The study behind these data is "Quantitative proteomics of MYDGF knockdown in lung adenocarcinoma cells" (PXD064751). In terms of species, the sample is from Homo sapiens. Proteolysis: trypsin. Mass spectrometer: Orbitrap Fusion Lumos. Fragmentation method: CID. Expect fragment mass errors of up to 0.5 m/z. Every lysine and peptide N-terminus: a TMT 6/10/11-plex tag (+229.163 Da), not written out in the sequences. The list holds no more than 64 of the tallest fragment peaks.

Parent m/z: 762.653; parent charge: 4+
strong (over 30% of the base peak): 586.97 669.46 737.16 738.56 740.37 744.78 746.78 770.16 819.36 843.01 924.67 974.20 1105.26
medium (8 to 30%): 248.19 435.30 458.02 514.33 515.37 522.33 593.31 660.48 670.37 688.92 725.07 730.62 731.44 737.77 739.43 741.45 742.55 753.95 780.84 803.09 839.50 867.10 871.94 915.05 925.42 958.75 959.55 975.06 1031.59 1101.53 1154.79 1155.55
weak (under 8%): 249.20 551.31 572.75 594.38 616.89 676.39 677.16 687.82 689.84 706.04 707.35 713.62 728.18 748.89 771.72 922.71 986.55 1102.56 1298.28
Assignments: 974.20 -> b13^2; 740.37 -> y6; 738.56 -> b9^2; 586.97 -> b6^2; 1105.26 -> b15^2; 924.67 -> b12^2; 803.09 -> b10^2; 660.48 -> b7^2; 593.31 -> y5; 1154.79 -> b16^2 or b6-H2O; 741.45 -> y6 iso1; 522.33 -> y4; 1031.59 -> b14^2; 867.10 -> b11^2; 839.50 -> y7; 435.30 -> y3; 1101.53 -> y9; 688.92 -> b8^2; 1298.28 -> b19-H2O^2; 594.38 -> y5 iso1; 986.55 -> y8; 551.31 -> y9^2; 1102.56 -> y9 iso1
Top hit: DIQ(+0.98)DLKFGVEQDVDM(+15.99)VFASFIR
Confidence in the match: more likely than not